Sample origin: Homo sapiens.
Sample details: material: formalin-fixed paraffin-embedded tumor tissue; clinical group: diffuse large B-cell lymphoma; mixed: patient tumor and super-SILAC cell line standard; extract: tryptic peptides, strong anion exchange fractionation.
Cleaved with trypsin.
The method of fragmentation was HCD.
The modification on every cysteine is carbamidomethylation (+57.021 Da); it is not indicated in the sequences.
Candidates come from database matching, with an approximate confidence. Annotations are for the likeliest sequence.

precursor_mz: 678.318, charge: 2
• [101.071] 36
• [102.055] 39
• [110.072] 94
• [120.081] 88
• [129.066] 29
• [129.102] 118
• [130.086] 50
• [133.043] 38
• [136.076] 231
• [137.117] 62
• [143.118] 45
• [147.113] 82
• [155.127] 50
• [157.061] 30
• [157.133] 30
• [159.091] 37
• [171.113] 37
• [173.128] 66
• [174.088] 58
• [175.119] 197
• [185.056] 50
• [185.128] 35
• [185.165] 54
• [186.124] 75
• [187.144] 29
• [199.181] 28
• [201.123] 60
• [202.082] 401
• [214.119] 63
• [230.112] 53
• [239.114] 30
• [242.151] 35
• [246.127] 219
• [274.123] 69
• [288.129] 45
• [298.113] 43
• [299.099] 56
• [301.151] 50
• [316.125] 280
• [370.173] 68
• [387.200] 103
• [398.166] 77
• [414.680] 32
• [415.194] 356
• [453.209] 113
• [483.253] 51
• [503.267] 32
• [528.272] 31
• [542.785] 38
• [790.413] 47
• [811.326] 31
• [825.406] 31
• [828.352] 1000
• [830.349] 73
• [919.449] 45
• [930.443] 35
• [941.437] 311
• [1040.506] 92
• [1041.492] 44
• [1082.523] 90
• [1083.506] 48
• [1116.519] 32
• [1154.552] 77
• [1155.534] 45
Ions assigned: [(175.119, "y1+ +R"), (453.209, "y3+ +YN(deam)"), (828.352, "y6+ +PYD"), (414.680, "y6++"), (941.437, "y7+ +I"), (1040.506, "y8+ +V"), (1154.552, "y9+ +N"), (202.082, "b2+ +NS"), (316.125, "b3+ +N"), (415.194, "b4+ +V"), (811.326, "y6-NH3+"), (185.056, "b2-NH3+"), (298.113, "b3-H2O+"), (299.099, "b3-NH3+"), (398.166, "b4-NH3+"), (174.088, "a2+"), (288.129, "a3+"), (387.200, "a4+"), (186.124, "int. NV-CO"), (214.119, "int. NV"), (301.151, "int. SNV"), (136.076, "imm. Y")]
Peptide: NSNVIPYDYN(deam)R
How sure: firm, 99%
Modified residues: deamidation on N10 | Calculated monoisotopic mass: 1354.6153 Da | Protein: Receptor-type tyrosine-protein phosphatase C (PTPRC, P08575) | Organism: Homo sapiens